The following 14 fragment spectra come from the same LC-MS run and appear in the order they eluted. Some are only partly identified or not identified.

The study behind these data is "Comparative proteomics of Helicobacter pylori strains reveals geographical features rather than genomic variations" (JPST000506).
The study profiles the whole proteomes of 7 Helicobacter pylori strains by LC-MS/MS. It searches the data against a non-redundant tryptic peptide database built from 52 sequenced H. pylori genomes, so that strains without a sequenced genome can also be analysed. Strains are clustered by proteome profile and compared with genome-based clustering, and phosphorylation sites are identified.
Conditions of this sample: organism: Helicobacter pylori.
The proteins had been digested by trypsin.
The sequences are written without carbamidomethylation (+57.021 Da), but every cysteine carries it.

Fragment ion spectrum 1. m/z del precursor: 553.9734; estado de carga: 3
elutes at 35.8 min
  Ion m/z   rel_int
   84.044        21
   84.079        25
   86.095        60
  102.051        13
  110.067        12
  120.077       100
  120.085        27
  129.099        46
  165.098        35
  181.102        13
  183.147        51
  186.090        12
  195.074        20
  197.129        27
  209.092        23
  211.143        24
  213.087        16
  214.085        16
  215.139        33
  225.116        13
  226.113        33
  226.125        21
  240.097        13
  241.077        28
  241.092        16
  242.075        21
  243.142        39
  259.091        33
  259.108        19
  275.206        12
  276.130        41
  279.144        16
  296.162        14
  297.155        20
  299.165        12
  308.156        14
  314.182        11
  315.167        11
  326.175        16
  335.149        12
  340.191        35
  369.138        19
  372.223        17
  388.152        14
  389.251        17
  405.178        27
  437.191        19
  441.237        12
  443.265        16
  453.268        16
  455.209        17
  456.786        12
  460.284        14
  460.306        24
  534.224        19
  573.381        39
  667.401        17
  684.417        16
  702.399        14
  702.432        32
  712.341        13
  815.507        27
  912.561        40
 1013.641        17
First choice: FQEEITPIEIANKK
Est. probability: 99%
Ions assigned: 120.077 -> a1; 86.095 -> Imm-L/I; 276.130 -> b2; 912.561 -> y8; 573.381 -> y5; 340.191 -> internal PIE; 815.507 -> y7; 405.178 -> b3; 84.079 -> Imm-K-NH3; 84.044 -> Imm-E-H2O; 259.108 -> b2-NH3; 534.224 -> b4; 372.223 -> y3-NH3; 389.251 -> y3; 453.268 -> internal PIEI; 684.417 -> y6-H2O; 443.265 -> y4-NH3; 460.284 -> y4; 388.152 -> b3-NH3; 702.399 -> y6; 275.206 -> y2; 441.237 -> internal EITP; 456.786 -> y8^2; 314.182 -> internal ANK

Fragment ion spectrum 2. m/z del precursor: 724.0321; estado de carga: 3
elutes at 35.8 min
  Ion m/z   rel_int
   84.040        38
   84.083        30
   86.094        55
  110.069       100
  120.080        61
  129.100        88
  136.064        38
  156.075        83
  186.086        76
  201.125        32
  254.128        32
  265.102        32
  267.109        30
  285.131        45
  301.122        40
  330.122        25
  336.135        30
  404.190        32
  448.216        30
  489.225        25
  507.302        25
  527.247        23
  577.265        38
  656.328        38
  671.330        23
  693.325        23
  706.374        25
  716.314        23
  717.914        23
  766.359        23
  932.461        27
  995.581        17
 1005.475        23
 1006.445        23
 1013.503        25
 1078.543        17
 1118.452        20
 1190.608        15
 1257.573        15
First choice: NAGQEVMHLHFHILSGDKH
Est. probability: 60%
Ions assigned: 110.069 -> Imm-H; 156.075 -> y1; 186.086 -> b2; 120.080 -> Imm-F; 86.094 -> Imm-L/I; 656.328 -> y6; 84.083 -> Imm-K-NH3; 1190.608 -> y10

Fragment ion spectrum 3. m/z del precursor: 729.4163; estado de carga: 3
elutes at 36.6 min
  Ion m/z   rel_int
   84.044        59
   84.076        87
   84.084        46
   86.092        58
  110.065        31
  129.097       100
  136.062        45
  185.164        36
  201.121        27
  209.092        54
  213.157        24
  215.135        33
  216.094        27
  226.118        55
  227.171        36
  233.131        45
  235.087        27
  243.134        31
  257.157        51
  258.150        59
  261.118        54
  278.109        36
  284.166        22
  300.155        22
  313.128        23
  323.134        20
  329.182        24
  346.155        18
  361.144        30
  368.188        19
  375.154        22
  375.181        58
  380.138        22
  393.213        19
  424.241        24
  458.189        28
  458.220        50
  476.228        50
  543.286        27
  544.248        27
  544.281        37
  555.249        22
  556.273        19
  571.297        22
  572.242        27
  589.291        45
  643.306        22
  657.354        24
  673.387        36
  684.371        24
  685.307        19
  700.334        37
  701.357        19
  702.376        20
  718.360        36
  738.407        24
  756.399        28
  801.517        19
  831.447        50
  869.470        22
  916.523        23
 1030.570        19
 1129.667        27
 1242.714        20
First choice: KNPYNTLILVNDKGEIVQK
Est. probability: 90%
Ions assigned: 84.044 -> Imm-E-H2O; 258.150 -> y2-NH3; 226.118 -> b2-NH3; 831.447 -> b7; 84.084 -> Imm-K-NH3; 673.387 -> y6; 718.360 -> b6; 243.134 -> b4-H2O^2; 684.371 -> b12-H2O^2; 916.523 -> y8; 300.155 -> b5-H2O^2; 1242.714 -> y11; 1030.570 -> y9

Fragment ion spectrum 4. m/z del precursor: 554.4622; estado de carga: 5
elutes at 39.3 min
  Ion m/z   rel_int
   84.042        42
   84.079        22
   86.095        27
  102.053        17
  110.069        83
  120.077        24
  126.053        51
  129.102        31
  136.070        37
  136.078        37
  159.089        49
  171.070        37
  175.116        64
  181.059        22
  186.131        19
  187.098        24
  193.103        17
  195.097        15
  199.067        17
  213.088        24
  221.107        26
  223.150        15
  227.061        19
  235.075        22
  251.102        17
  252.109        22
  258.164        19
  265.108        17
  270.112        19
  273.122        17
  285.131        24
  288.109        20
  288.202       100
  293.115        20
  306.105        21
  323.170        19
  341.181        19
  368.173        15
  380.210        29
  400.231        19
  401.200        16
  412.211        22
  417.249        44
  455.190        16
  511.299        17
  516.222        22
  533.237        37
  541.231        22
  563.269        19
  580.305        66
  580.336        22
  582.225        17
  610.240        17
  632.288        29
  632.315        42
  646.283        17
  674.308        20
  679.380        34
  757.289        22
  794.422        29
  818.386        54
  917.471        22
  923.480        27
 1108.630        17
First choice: ESQDYM[Oxidation]HFLLHNEGKEDVYEIR
Est. probability: 90%
Ions assigned: 288.202 -> y2; 110.069 -> Imm-H; 580.305 -> y4; 175.116 -> y1; 417.249 -> y3; 84.042 -> Imm-E-H2O; 136.078 -> Imm-Y; 679.380 -> y5; 632.288 -> b10-NH3^2; 794.422 -> y6; 923.480 -> y7; 86.095 -> Imm-L/I; 84.079 -> Imm-K-NH3; 563.269 -> y4-NH3; 400.231 -> y3-NH3; 199.067 -> b2-H2O; 511.299 -> internal HFLL; 102.053 -> a1

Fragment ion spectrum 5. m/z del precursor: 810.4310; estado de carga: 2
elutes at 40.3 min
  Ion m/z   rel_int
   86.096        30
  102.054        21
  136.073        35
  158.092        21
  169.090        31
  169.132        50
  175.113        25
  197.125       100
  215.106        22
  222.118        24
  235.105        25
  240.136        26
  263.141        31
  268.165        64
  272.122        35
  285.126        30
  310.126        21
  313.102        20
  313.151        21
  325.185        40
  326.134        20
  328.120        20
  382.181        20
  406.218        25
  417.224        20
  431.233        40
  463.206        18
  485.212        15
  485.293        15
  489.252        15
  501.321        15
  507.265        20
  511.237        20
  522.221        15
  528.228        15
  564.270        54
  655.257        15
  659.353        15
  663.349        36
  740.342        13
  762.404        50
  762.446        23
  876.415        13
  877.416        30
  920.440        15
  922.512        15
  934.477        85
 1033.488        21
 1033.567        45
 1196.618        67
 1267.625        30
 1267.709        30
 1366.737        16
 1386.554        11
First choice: GVPVAYVGDVVGTGSSR
Est. probability: 99%
Ions assigned: 934.477 -> y10; 1196.618 -> y12; 268.165 -> internal PVA; 564.270 -> y6; 762.404 -> y8; 431.233 -> internal PVAY; 663.349 -> y7; 136.073 -> Imm-Y; 272.122 -> internal VGD; 877.416 -> y9; 1267.625 -> y13; 175.113 -> y1; 406.218 -> y4; 1033.488 -> y11; 158.092 -> y1-NH3; 507.265 -> y5; 1366.737 -> y14; 489.252 -> y5-H2O

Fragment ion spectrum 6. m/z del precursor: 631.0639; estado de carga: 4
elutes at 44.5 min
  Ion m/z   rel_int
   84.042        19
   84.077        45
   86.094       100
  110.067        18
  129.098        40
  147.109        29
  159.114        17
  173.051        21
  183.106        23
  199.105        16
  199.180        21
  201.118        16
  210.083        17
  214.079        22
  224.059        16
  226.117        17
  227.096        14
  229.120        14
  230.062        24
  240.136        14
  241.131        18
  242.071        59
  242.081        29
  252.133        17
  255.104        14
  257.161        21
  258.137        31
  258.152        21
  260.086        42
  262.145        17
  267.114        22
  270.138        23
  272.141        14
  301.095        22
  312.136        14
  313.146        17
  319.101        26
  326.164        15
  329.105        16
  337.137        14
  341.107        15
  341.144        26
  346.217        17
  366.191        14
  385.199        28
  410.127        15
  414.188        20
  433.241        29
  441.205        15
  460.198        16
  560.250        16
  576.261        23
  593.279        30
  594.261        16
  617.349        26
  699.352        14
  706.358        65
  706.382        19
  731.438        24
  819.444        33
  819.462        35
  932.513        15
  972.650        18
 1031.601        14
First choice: DGSVTAGNSSGINDGASIVILCSAKK
Est. probability: 90%
Ions assigned: 86.094 -> Imm-L/I; 84.077 -> Imm-K-NH3; 260.086 -> b3; 129.098 -> y1-H2O; 819.462 -> y7; 258.137 -> internal SGI; 593.279 -> y5; 242.081 -> b3-H2O; 147.109 -> y1; 341.144 -> b4-H2O; 319.101 -> internal CSA; 576.261 -> y5-NH3; 301.095 -> internal CSA-H2O; 173.051 -> b2; 706.382 -> y6; 460.198 -> b5; 1031.601 -> y9

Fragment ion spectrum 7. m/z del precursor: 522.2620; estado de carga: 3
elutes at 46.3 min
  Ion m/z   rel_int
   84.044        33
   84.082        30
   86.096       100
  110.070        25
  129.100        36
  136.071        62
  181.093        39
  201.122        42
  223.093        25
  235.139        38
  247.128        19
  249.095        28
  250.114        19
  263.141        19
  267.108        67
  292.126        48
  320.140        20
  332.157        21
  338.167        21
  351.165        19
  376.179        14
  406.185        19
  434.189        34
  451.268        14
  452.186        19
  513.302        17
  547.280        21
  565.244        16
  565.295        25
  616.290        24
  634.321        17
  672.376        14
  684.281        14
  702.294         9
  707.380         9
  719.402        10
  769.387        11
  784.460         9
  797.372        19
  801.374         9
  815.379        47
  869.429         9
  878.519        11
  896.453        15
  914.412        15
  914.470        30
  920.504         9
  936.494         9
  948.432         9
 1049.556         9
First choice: EHANLSYVYQIVE
Est. probability: 99%
Ions assigned: 86.096 -> Imm-L/I; 267.108 -> b2; 815.379 -> b7; 434.189 -> b4-H2O; 84.044 -> Imm-E-H2O; 249.095 -> b2-H2O; 565.295 -> b5; 110.070 -> Imm-H; 547.280 -> b5-H2O; 320.140 -> b3-H2O; 247.128 -> y2; 452.186 -> b4; 797.372 -> b7-H2O; 634.321 -> y5-NH3; 896.453 -> b8-H2O; 914.412 -> b8

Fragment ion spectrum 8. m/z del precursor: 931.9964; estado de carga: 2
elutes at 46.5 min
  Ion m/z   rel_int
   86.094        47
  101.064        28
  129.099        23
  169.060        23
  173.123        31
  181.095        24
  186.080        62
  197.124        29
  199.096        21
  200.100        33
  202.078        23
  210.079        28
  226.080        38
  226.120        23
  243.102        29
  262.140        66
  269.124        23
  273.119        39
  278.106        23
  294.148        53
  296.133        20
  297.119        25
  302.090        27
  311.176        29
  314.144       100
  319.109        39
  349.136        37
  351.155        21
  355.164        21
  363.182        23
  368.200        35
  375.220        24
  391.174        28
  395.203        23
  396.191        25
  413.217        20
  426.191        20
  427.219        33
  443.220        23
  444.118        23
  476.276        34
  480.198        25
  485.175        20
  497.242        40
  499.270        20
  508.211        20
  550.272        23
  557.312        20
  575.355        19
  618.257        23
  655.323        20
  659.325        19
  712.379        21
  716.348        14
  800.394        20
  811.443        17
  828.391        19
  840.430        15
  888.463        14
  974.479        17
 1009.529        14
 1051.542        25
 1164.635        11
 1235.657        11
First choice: ANQLSNALYNAQVTLDK
Est. probability: 99%
Ions assigned: 314.144 -> b3; 262.140 -> y2; 186.080 -> b2; 86.094 -> Imm-L/I; 497.242 -> b5-NH3; 273.119 -> internal SNA; 476.276 -> y4; 427.219 -> b4; 297.119 -> b3-NH3; 1051.542 -> y9; 375.220 -> y3; 129.099 -> y1-H2O; 169.060 -> b2-NH3; 443.220 -> internal NQLS; 413.217 -> internal NAQV; 296.133 -> b3-H2O; 557.312 -> y5-H2O; 575.355 -> y5; 888.463 -> y8; 1164.635 -> y10; 1235.657 -> y11

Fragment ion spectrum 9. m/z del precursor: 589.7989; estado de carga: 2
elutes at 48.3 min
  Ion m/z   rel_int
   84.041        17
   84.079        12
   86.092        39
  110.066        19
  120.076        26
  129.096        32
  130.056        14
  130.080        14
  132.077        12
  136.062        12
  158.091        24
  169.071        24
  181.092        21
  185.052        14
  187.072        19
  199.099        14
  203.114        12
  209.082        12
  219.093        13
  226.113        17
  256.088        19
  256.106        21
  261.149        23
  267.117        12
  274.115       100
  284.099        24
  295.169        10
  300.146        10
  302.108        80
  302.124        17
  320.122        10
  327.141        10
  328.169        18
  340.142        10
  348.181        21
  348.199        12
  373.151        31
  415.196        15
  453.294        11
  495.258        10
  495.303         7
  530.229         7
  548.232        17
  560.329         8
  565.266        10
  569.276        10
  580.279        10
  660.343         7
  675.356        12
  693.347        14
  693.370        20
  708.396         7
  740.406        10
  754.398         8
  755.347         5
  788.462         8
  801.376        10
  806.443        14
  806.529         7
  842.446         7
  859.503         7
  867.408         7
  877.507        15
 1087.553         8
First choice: DWALPTFSNK
Est. probability: 99%
Ions assigned: 274.115 -> a2; 302.108 -> b2; 373.151 -> b3; 284.099 -> b2-H2O; 261.149 -> y2; 348.181 -> y3; 877.507 -> y8; 693.347 -> y6; 806.443 -> y7; 84.079 -> Imm-K-NH3; 675.356 -> y6-H2O; 495.258 -> y4; 565.266 -> b5-H2O

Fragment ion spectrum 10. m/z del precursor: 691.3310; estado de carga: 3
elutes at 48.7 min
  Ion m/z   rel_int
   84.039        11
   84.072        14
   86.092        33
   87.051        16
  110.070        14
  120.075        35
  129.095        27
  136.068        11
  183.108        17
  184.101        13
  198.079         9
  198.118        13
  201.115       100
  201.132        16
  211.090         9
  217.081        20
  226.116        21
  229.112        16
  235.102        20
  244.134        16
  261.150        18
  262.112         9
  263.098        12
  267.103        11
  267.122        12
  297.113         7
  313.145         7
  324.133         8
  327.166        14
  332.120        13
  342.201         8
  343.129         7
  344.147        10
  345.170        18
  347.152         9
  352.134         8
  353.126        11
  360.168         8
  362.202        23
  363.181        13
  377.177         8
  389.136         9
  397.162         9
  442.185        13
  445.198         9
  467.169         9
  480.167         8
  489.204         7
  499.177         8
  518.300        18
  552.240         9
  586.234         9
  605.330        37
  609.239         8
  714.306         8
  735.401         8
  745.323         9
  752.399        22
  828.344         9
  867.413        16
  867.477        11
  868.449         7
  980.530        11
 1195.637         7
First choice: DIDTGNGGFNTLDFSGVTNK
Est. probability: 99%
Ions assigned: 201.115 -> a2; 605.330 -> y6; 362.202 -> y3; 752.399 -> y7; 261.150 -> y2; 345.170 -> y3-NH3; 518.300 -> y5; 229.112 -> b2; 244.134 -> y2-NH3; 867.413 -> y8; 980.530 -> y9; 344.147 -> b3; 445.198 -> b4; 735.401 -> y7-NH3; 1195.637 -> y11

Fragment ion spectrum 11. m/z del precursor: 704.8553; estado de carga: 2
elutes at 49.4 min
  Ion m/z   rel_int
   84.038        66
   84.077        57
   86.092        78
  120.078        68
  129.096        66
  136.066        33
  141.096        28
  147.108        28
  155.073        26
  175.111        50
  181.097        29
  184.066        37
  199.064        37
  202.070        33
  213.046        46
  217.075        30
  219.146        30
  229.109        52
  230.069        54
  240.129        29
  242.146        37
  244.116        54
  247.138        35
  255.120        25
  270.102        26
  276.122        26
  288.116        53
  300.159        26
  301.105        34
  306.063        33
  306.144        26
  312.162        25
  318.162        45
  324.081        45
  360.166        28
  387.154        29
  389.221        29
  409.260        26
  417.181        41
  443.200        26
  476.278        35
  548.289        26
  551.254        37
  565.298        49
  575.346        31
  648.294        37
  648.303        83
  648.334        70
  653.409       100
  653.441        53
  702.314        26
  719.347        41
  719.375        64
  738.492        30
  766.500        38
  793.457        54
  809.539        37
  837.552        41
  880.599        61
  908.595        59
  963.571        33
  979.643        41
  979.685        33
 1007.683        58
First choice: NDSEAVAFVESLK
Est. probability: 90%
Ions assigned: 120.078 -> Imm-F; 793.457 -> y7; 213.046 -> b2-NH3; 476.278 -> y4; 963.571 -> y9; 575.346 -> y5

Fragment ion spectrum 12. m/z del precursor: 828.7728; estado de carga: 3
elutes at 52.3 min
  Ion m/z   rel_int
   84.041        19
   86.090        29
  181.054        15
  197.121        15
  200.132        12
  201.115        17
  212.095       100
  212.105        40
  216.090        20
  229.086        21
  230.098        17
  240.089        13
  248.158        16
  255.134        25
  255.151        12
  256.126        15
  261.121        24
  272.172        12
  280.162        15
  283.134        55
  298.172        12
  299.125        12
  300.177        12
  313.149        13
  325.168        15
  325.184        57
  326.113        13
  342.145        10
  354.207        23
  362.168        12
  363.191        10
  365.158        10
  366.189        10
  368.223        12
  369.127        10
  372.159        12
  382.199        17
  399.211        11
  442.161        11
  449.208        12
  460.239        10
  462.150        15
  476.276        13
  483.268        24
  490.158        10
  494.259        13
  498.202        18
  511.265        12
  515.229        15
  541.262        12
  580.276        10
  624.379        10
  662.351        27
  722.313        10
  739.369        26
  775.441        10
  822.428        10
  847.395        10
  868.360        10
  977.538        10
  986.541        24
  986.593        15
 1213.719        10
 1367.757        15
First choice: TNNNAQIM[Oxidation]LTPGGAVPNIWIDTK
Est. probability: 90%
Ions assigned: 662.351 -> y5; 739.369 -> b7-NH3; 986.541 -> y8; 498.202 -> b5-NH3; 248.158 -> y2; 515.229 -> b5; 1367.757 -> y13; 476.276 -> y4; 363.191 -> y3; 775.441 -> y6

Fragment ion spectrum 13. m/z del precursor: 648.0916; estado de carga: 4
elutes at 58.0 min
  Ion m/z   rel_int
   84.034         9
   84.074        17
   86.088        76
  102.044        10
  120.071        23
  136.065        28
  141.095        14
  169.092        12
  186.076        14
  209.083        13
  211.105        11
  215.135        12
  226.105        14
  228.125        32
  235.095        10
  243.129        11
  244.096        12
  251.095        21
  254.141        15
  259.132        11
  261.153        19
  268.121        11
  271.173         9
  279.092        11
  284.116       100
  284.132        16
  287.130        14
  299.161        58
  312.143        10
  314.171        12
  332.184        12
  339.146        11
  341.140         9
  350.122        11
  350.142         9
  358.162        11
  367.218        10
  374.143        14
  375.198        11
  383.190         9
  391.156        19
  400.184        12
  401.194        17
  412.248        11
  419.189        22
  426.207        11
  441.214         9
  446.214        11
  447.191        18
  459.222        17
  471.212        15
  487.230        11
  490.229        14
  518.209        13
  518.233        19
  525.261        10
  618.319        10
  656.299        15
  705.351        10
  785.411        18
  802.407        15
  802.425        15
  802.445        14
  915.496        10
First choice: LNAIFNEIPADYAIELPSTNAANK
Est. probability: 90%
Ions assigned: 299.161 -> b3; 228.125 -> b2; 261.153 -> y2; 785.411 -> b7-NH3; 802.407 -> b7; 332.184 -> y3; 412.248 -> b4; 211.105 -> b2-NH3; 259.132 -> y5^2; 705.351 -> y7; 618.319 -> y6; 915.496 -> b8; 271.173 -> a3

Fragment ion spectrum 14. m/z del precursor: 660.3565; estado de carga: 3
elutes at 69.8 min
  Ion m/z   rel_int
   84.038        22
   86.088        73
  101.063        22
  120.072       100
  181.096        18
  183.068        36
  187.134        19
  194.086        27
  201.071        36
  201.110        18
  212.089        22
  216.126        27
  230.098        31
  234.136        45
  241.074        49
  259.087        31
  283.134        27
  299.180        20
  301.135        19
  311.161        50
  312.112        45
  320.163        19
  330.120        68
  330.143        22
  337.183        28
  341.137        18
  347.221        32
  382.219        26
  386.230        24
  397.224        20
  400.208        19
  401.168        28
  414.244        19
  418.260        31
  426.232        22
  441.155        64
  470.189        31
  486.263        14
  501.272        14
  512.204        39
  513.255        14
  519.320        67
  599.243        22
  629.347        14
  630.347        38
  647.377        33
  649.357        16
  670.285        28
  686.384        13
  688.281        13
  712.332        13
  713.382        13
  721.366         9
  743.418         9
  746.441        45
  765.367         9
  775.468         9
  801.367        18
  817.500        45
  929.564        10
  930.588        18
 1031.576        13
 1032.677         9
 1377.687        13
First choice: EAEEAISAFTLAVQTALSK
Est. probability: 99%
Ions assigned: 330.120 -> b3; 519.320 -> y5; 441.155 -> b4-H2O; 234.136 -> y2; 312.112 -> b3-H2O; 746.441 -> y7; 817.500 -> y8; 512.204 -> b5-H2O; 630.347 -> y6-NH3; 647.377 -> y6; 347.221 -> y3; 418.260 -> y4; 401.168 -> internal AEEA; 216.126 -> y2-H2O; 320.163 -> internal AFT; 801.367 -> b8; 930.588 -> y9; 629.347 -> y6-H2O; 712.332 -> b7-H2O; 1031.576 -> y10